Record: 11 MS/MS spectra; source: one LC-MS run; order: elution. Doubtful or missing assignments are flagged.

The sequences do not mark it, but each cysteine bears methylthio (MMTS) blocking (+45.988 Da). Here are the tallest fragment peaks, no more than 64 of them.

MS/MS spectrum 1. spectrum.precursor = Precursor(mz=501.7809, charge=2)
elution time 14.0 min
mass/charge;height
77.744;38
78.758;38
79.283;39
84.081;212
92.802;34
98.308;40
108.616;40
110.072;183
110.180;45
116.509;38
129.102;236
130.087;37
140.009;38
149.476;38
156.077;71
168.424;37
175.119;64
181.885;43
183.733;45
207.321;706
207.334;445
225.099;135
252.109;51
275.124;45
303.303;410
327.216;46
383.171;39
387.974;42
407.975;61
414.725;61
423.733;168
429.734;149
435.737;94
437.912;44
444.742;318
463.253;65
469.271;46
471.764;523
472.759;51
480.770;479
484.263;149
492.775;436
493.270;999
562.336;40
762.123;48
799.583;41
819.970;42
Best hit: no peptide assigned

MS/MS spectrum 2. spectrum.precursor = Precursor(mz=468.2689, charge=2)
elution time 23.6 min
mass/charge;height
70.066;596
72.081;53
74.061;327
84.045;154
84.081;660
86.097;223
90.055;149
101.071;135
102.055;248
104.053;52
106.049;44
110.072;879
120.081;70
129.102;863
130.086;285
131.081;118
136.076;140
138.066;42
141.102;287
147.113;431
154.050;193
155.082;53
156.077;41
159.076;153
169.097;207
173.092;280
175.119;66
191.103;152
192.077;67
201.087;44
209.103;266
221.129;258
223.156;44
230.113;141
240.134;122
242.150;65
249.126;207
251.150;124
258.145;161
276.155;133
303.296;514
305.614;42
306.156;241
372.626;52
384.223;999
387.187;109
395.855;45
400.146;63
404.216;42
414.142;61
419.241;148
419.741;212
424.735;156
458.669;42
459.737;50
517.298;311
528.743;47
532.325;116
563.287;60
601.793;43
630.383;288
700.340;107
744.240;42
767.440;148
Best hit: PAHILQEK (fairly confident, 90%)
Elemental formula: C42H70N12O12; Calculated monoisotopic mass: 934.5236 Da; Precursor error: -0.4 ppm
Peaks accounted for: 70.07: P immonium, 84.05: E-H2O immonium, 84.08: K-NH3 immonium, 86.10: L/I immonium, 101.07: Q immonium, 102.06: E immonium, 110.07: H immonium, 129.10: y1-H2O, 130.09: y1-NH3, 141.10: a2, 147.11: y1, 169.10: b2, 209.10: int. AH, 223.16: int. HI-CO, 242.15: int. LQ, 251.15: int. HI, 258.15: y2-H2O, 276.16: y2, 306.16: b3, 384.22: y6++, 387.19: y3-NH3, 404.22: y3, 419.24: b4, 419.74: y7++, 517.30: y4, 532.33: b5, 630.38: y5, 767.44: y6

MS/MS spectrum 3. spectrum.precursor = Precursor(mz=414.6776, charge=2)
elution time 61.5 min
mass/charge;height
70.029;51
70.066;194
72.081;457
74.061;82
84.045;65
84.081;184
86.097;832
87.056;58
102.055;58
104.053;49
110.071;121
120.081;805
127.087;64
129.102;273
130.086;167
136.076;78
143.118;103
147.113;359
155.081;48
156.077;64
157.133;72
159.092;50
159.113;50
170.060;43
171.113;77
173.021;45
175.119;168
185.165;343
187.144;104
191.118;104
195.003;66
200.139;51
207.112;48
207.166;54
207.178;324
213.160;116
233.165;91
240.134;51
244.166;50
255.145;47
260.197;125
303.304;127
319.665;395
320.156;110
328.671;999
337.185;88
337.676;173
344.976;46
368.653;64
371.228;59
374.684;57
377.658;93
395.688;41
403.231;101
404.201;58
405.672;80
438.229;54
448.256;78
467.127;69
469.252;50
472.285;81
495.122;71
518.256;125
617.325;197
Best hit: unassigned

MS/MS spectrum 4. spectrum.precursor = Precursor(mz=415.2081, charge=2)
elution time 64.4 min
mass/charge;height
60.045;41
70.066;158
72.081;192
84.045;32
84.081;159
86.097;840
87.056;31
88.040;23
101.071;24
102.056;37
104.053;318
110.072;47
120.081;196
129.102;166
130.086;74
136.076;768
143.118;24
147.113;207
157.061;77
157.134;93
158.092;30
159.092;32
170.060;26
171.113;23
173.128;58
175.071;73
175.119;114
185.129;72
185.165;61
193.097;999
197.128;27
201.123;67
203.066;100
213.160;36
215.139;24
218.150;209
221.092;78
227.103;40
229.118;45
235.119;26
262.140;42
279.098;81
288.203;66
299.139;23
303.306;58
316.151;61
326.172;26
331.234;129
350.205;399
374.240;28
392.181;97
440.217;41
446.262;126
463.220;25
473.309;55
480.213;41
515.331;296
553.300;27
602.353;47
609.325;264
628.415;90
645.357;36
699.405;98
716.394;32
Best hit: GYYDIAK (fairly confident, 85%)
Elemental formula: C39H56N8O12; Calculated monoisotopic mass: 828.4018 Da; Precursor error: -0.1 ppm; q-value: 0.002; Organism: Mus musculus
Peaks accounted for: 84.08: K-NH3 immonium, 86.10: L/I immonium, 88.04: D immonium, 129.10: y1-H2O, 130.09: y1-NH3, 136.08: Y immonium, 147.11: y1, 157.13: int. IA-CO, 185.13: int. IA, 193.10: a2, 201.12: y2-NH3, 218.15: y2, 221.09: b2, 229.12: int. DI, 279.10: int. YD, 331.23: y3, 392.18: int. YDI, 446.26: y4, 463.22: int. YDIA, 609.33: y5

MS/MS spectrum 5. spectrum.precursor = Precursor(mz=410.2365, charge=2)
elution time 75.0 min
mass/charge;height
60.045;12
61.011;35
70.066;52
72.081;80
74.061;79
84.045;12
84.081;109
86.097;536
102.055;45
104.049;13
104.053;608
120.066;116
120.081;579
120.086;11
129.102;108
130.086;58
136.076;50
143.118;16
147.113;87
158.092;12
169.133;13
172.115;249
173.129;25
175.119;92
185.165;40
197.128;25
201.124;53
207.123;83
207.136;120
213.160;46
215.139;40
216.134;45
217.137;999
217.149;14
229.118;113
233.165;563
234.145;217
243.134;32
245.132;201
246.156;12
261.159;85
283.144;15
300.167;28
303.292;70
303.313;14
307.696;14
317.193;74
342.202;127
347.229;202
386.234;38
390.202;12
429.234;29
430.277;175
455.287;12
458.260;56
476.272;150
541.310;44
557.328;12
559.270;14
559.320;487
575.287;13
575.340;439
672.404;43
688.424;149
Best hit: MLVELSK (fairly confident, 95%)
Elemental formula: C36H66N8O11S; Calculated monoisotopic mass: 818.4572 Da; Precursor error: +1.5 ppm; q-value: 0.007; Organism: Mus musculus
Peaks accounted for: 60.05: S immonium, 72.08: V immonium, 84.05: E-H2O immonium, 84.08: K-NH3 immonium, 86.10: L/I immonium, 102.06: E immonium, 104.05: M immonium, 129.10: y1-H2O, 130.09: y1-NH3, 147.11: y1, 173.13: int. LS-CO, 185.17: int. LV-CO, 201.12: int. LS, 213.16: int. LV, 215.14: int. EL-CO, 216.13: y2-H2O, 217.14: a2, 229.12: int. VE, 234.15: y2, 243.13: int. EL, 245.13: b2, 342.20: int. LVE, 347.23: y3, 429.23: int. VELS, 455.29: int. LVEL, 458.26: y4-H2O, 476.27: y4, 557.33: y5-H2O, 575.34: y5, 688.42: y6

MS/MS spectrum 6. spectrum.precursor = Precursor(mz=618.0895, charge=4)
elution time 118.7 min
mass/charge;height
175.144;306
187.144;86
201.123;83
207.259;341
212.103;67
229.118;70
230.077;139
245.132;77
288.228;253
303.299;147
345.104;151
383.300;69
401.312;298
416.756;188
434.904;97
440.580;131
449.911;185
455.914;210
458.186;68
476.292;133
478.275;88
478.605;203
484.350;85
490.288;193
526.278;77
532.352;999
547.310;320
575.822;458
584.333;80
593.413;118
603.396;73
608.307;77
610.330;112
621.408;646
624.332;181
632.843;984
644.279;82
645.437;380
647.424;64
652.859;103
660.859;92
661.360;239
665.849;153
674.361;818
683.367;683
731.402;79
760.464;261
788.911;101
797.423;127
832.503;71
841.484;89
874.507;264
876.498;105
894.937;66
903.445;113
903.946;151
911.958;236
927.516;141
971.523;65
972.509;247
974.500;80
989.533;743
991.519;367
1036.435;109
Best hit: not identified

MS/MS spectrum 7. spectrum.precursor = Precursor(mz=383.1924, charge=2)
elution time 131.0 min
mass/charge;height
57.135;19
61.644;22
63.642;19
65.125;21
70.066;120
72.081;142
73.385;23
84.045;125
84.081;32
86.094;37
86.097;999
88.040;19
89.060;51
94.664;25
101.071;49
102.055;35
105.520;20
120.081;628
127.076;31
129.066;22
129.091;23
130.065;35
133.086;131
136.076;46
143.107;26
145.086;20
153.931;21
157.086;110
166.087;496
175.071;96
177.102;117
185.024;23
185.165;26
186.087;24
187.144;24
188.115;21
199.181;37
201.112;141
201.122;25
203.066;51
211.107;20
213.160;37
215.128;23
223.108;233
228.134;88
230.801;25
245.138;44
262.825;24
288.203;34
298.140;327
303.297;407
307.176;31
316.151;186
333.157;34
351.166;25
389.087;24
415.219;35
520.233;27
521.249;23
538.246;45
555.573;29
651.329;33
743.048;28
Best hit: no confident match

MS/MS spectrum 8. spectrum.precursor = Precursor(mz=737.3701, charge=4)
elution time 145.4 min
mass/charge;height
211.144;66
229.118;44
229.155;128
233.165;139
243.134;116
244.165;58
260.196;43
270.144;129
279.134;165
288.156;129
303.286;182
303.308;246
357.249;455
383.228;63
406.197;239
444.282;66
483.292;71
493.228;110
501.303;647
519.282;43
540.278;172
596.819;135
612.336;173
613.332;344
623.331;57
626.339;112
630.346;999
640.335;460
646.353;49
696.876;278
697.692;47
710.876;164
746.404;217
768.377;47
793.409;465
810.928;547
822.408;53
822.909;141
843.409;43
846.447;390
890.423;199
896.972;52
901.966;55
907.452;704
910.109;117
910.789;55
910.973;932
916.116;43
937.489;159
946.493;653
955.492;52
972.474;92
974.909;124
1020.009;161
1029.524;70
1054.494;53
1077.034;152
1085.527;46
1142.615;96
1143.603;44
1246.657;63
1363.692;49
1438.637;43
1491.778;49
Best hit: not identified

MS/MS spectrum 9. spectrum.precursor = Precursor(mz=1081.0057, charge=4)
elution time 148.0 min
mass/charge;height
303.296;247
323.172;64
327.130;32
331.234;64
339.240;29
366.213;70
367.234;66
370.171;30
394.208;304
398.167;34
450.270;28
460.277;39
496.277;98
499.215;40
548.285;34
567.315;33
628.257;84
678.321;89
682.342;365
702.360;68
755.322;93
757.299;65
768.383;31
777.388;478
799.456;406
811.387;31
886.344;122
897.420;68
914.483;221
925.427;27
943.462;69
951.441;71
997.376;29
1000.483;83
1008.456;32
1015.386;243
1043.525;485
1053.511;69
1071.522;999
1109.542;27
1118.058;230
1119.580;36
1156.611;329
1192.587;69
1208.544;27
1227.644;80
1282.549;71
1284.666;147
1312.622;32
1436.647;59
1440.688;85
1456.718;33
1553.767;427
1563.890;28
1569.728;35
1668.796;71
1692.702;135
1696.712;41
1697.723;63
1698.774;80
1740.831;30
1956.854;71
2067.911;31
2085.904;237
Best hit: no confident match

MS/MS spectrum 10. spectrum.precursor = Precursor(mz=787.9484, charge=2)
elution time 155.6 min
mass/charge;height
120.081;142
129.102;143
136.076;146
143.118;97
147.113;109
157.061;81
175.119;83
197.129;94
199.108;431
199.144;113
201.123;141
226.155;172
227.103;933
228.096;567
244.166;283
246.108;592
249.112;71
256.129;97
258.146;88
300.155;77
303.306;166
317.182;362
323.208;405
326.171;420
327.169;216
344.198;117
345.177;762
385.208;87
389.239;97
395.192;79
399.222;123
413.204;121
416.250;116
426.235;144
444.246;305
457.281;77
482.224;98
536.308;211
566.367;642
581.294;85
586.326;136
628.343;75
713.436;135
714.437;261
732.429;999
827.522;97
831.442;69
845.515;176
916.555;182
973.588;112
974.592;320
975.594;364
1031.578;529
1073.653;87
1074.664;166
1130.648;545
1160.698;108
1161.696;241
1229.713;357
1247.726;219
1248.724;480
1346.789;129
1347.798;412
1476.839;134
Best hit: no reliable match
Part of the spectrum fits: SSAVVVDAIPVFLEK, 2+, precursor 787.45. Ions: 147.11: y1, 246.11: b3, 345.18: b4, 389.24: y3, 444.25: b5, 536.31: y4, 732.43: y6, 845.52: y7, 916.56: y8, 1031.58: y9, 1130.65: y10, 1229.71: y11

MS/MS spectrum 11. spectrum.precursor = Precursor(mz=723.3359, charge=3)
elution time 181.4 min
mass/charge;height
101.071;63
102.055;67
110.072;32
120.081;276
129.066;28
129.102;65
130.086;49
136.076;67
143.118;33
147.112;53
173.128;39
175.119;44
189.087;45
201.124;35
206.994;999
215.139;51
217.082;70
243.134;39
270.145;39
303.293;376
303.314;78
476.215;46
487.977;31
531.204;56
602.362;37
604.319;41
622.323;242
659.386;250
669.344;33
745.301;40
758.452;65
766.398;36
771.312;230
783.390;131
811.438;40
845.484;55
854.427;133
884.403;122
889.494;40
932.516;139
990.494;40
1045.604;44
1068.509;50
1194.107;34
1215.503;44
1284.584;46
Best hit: IPIPCVNAVDSELCPTNYK (confident, 99%)
Elemental formula: C93H150N22O29S4; Calculated monoisotopic mass: 2166.9822 Da; Precursor error: +1.7 ppm; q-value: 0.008; Organism: Mus musculus
Peaks accounted for: 102.06: E immonium, 129.10: y1-H2O, 130.09: y1-NH3, 136.08: Y immonium, 147.11: y1, 476.22: int. PTNY, 531.20: int. PCVNA, 604.32: y5-H2O, 622.32: y5, 669.34: b6, 771.31: y6, 783.39: b7, 854.43: b8, 884.40: y7, 1068.51: b10, 1215.50: y10, 1284.58: b12
Likely also present: FLTAVQGGSFILSSVGSQLVR, 3+, precursor 722.73. Ions: 175.12: y1, 602.36: y5, 659.39: y6, 758.45: y7, 845.48: y8, 932.52: y9, 1045.60: y10

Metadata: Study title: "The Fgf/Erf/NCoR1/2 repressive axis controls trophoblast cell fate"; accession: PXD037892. Sample origin: Mus musculus. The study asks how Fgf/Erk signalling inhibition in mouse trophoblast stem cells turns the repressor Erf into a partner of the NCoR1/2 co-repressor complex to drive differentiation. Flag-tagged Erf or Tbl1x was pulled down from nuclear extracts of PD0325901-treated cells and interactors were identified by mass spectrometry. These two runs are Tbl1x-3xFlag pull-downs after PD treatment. The sample: strain: TSGFP trophoblast stem cell line; material: trophoblast stem cells; genotype: Tbl1x-3xFlag overexpression; treatment: PD0325901; dose: 3 µM; extract: anti-FLAG co-immunoprecipitation of nuclear extract, on-bead digest; method: Q Exactive HF. Proteins were digested with trypsin. Fragmentation mode: HCD.